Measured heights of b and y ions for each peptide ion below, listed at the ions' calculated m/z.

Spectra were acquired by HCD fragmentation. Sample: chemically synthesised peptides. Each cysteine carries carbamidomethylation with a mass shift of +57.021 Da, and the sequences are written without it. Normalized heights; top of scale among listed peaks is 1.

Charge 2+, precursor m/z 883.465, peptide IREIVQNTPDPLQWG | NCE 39
```
262.119: 0.099 y_2;
270.192: 0.062 b_2;
399.235: 0.120 b_3;
512.319: 0.144 b_4;
611.388: 0.218 b_5;
739.446: 0.214 b_6;
853.489: 0.212 b_7;
954.537: 0.134 b_8;
1166.616: 1.000 b_10;
1376.753: 0.052 b_12;
1504.812: 0.078 b_13
```

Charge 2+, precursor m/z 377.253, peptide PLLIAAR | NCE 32
```
175.119: 0.443 y_1;
211.144: 0.425 b_2;
430.277: 0.463 y_4;
543.361: 1.000 y_5;
656.445: 0.455 y_6
```

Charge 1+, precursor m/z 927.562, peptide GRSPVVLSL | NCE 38
```
214.130: 1.000 b_2;
219.134: 0.229 y_2;
301.162: 0.756 b_3;
497.283: 0.232 b_5;
596.352: 0.355 b_6;
709.436: 0.365 b_7;
796.468: 0.318 b_8
```

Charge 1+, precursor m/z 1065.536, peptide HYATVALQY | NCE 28
```
301.130: 0.365 b_2;
310.140: 0.053 y_2;
372.167: 0.176 b_3;
473.214: 0.223 b_4;
572.283: 0.381 b_5;
643.320: 0.656 b_6;
694.377: 0.030 y_6;
756.404: 0.666 b_7;
765.414: 0.022 y_7;
884.462: 1.000 b_8;
928.477: 0.016 y_8
```

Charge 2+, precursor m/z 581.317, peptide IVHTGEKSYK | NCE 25
```
147.113: 0.214 y_1;
213.160: 0.060 b_2;
350.219: 0.195 b_3;
397.208: 0.042 y_3;
451.266: 0.120 b_4;
475.241: 1.000 y_8(2+);
508.264: 0.037 b_9(2+);
524.775: 0.123 y_9(2+);
711.367: 0.109 y_6;
765.425: 0.051 b_7;
812.415: 0.192 y_7;
949.474: 0.188 y_8;
1015.521: 0.068 b_9
```

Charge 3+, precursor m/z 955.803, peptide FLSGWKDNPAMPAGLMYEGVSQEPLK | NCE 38
```
147.113: 0.394 y_1;
260.197: 0.222 y_2;
261.160: 0.443 b_2;
348.192: 0.070 b_3;
357.250: 1.000 y_3;
405.213: 0.092 b_4;
486.292: 0.198 y_4;
591.293: 0.122 b_5;
614.351: 0.082 y_5;
624.298: 0.068 b_11(2+);
701.383: 0.450 y_6;
800.451: 0.097 y_7;
857.473: 0.419 y_8;
948.457: 0.443 b_8;
986.515: 0.232 y_9;
1116.547: 0.224 b_10;
1149.579: 0.306 y_10;
1247.588: 0.229 b_11;
1280.619: 0.120 y_11
```

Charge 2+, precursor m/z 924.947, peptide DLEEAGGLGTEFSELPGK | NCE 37
```
147.113: 0.099 y_1;
204.134: 0.224 y_2;
229.118: 0.361 b_2;
301.187: 1.000 y_3;
358.161: 0.161 b_3;
414.271: 0.179 y_4;
487.203: 0.061 b_4;
543.314: 0.026 y_5;
630.346: 0.059 y_6;
672.284: 0.040 b_7;
777.414: 0.041 y_7;
785.368: 0.017 b_8;
842.389: 0.015 b_9;
906.457: 0.026 y_8;
1007.504: 0.013 y_9;
1064.526: 0.061 y_10;
1177.610: 0.011 y_11;
1234.631: 0.014 y_12;
1291.653: 0.035 y_13;
1362.690: 0.020 y_14;
1491.733: 0.005 y_15
```

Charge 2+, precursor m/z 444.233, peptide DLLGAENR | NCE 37
```
175.119: 0.199 y_1;
229.118: 0.305 b_2;
289.162: 0.286 y_2;
342.202: 0.005 b_3;
418.204: 0.062 y_3;
489.242: 0.124 y_4;
546.263: 1.000 y_5;
659.347: 0.474 y_6
```

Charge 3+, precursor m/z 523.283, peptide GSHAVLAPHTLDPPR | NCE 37
```
145.061: 0.037 b_2;
175.119: 0.382 y_1;
282.120: 0.161 b_3;
353.157: 0.099 b_4;
369.224: 1.000 y_3;
452.225: 0.075 b_5;
565.309: 0.072 b_6;
600.312: 0.047 b_12(2+);
636.346: 0.094 b_7;
698.383: 0.114 y_6;
835.442: 0.071 y_7;
932.495: 0.087 y_8
```